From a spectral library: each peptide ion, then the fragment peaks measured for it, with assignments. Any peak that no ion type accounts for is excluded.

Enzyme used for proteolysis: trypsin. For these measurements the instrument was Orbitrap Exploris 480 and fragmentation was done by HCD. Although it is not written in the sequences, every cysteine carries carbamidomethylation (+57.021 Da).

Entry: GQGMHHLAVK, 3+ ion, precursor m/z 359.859
129.102 [959] <y_1-18>
130.086 [663] <y_1-17>
147.113 [1000] <y_1>
169.061 [446] <b_2-17>
186.088 [360] <b_2>
246.182 [300] <y_2>
284.183 [132] <y_5(2+)>
317.220 [188] <y_3>
326.129 [202] <GMH internal>
352.714 [462] <y_6(2+)>
430.303 [146] <y_4>
446.744 [442] <y_8(2+)>
502.261 [271] <y_9-17(2+)>
567.362 [281] <y_5>
704.424 [137] <y_6>
Certainty: confident

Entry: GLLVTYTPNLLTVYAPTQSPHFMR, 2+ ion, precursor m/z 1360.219
143.118 [125] <a_2>
171.113 [188] <b_2>
175.119 [160] <y_1>
212.103 [188] <PN internal>
284.197 [858] <b_3>
325.187 [290] <PNL internal>
383.265 [187] <b_4>
438.270 [125] <PNLL internal>
484.313 [209] <b_5>
629.367 [148] <b_6-18>
687.339 [279] <y_5>
730.413 [177] <b_7-18>
748.423 [151] <b_7>
774.369 [161] <y_6>
1100.531 [1000] <y_9>
1171.567 [546] <y_10>
1172.569 [553] <y_10 M+1>
1334.631 [807] <y_11>
1335.633 [966] <y_11 M+1>
1433.704 [275] <y_12>
1434.702 [418] <y_12 M+1>
1534.747 [542] <y_13>
1535.750 [846] <y_13 M+1>
1972.026 [739] <y_17>
2073.074 [130] <y_18>
Certainty: confident

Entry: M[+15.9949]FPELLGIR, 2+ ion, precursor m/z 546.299
120.081 [93] <immonium F>
175.119 [158] <y_1>
199.108 [43] <PE-28 internal>
227.103 [97] <PE internal>
267.116 [708] <a_2>
295.112 [64] <b_2>
340.187 [61] <PEL internal>
345.224 [65] <y_3>
399.248 [155] <y_7(2+)>
458.307 [71] <y_4>
514.302 [66] <precursor-64(2+)>
571.392 [161] <y_5>
700.436 [124] <y_6>
780.470 [24] <y_7-17>
797.488 [1000] <y_7>
944.566 [52] <y_8>
Certainty: confident

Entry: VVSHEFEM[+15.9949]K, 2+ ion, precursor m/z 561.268
129.102 [454] <y_1-18>
130.086 [120] <y_1-17>
147.113 [185] <y_1>
171.149 [1000] <a_2>
197.103 [67] <SH-28 internal>
199.144 [325] <b_2>
225.098 [247] <SH internal>
230.150 [155] <y_2-64>
294.148 [202] <y_2>
354.141 [144] <SHE internal>
386.686 [129] <y_6-64(2+)>
418.684 [257] <y_6(2+)>
430.201 [316] <y_7-64(2+)>
453.199 [82] <y_7-18(2+)>
462.200 [377] <y_7(2+)>
479.736 [143] <y_8-64(2+)>
501.209 [77] <SHEF internal>
506.262 [106] <y_4-64>
511.733 [149] <y_8(2+)>
529.270 [220] <precursor-64(2+)>
552.277 [171] <b_5>
570.258 [118] <y_4>
635.302 [149] <y_5-64>
699.305 [208] <y_5>
772.359 [99] <y_6-64>
828.393 [109] <b_7>
836.358 [98] <y_6>
859.393 [511] <y_7-64>
905.384 [58] <y_7-18>
923.394 [344] <y_7>
958.470 [59] <y_8-64>
Certainty: confident